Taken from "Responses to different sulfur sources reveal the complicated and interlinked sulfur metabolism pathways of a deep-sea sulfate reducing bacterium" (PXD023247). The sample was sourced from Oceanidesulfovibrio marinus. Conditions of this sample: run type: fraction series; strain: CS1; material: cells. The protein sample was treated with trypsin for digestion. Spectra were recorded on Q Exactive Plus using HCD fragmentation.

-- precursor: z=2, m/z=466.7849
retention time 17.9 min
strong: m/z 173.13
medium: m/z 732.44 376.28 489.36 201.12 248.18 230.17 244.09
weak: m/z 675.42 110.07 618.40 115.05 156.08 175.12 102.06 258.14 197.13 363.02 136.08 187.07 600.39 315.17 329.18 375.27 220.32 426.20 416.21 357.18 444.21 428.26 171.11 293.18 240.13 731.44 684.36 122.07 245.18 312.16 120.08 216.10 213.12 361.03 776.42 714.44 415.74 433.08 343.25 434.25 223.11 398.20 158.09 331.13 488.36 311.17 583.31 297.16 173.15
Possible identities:
#1 SLGGEIK[+229.1629] [0.98]
Modified residues: a TMT 6/10/11-plex tag on K7 | Calculated monoisotopic mass: 931.5541 Da | Mass error: +1.2 ppm | Share of listed intensity explained: 80% | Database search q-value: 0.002 | Organism: Oceanidesulfovibrio marinus | Observed mass: 931.555 Da
Fragment ions: {"102.06": "immonium E", "115.05": "internal-GG", "171.11": "internal-LG", "173.13": "a2+", "187.07": "internal-GE", "201.12": "b2+", "230.17": "cleaved tag", "240.13": "b3-H2O+", "244.09": "internal-GGE", "258.14": "b3+", "297.16": "b4-H2O+", "315.17": "b4+", "357.18": "internal-LGGE", "376.28": "y1+", "416.21": "a5+", "426.20": "b5-H2O+", "444.21": "b5+", "489.36": "y2+", "600.39": "y3-H2O+", "618.40": "y3+", "675.42": "y4+", "714.44": "y5-H2O+", "732.44": "y5+"}